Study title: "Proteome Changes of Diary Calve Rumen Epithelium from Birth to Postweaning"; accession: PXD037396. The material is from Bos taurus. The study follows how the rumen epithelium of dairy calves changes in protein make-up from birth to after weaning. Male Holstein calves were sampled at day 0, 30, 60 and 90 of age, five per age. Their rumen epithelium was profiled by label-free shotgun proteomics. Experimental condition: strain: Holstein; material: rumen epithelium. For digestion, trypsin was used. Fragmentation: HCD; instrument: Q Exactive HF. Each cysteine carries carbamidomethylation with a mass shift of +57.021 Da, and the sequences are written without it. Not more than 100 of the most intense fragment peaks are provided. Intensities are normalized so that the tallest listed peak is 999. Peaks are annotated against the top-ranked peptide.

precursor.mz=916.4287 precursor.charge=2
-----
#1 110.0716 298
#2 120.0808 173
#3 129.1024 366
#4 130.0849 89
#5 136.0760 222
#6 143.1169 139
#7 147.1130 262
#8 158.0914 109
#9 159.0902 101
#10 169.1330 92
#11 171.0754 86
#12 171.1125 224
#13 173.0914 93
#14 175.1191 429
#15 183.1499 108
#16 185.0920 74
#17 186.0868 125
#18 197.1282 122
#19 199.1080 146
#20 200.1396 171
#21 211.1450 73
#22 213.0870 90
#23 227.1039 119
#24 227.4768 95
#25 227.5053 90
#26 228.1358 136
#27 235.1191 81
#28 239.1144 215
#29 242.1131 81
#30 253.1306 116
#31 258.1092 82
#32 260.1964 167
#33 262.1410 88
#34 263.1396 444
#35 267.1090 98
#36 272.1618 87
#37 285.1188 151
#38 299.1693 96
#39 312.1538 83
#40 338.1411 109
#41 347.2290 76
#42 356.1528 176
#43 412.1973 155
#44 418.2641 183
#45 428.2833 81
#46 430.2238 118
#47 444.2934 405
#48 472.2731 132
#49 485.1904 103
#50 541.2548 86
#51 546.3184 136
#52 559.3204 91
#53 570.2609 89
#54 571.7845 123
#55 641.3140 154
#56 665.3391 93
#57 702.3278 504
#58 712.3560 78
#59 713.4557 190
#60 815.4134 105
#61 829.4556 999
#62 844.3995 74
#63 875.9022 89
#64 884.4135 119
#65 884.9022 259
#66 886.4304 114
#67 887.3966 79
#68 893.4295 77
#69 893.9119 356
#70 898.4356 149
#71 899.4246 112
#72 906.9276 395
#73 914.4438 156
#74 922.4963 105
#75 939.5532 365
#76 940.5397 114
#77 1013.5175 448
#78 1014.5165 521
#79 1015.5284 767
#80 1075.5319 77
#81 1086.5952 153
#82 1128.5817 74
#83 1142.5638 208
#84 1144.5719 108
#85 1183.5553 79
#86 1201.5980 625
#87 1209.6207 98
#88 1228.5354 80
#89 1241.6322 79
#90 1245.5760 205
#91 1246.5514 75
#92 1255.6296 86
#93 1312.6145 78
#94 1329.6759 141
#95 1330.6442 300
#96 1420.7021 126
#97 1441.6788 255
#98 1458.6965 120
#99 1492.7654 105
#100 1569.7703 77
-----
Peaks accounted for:
* 829.4556 = y7
* 1015.5284 = y8
* 1201.5980 = y10
* 129.1024 = y1-H2O
* 1330.6442 = y11
* 147.1130 = y1
* 1441.6788 = y12-NH3
* 418.2641 = y4
* 356.1528 = b5-H2O
* 260.1964 = y2
* 412.1973 = PWQ internal
* 285.1188 = b4-H2O
* 546.3184 = y5
* 1458.6965 = y12
* 1144.5719 = y9
* 485.1904 = b6-NH3
* 159.0902 = immonium W
* 130.0849 = y1-NH3
* 272.1618 = ASL internal
* 1312.6145 = y11-H2O
* 347.2290 = y3
Match: GGSTAQEGEWPWQASLK 0.99
PTMs: none
Chemical formula: C81H118N22O27
Precursor error: -5.9 ppm
Bonds covered: 11 of 16
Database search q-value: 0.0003
Protein match: Transmembrane protease serine (TMPRSS11BNL, A0A3Q1MRJ0)
Protein positions: 187-203
Protein's organism: Bos taurus
Neutral mass: 1830.843 Da
Residues the ladder does not order: G1-A5, P11-W12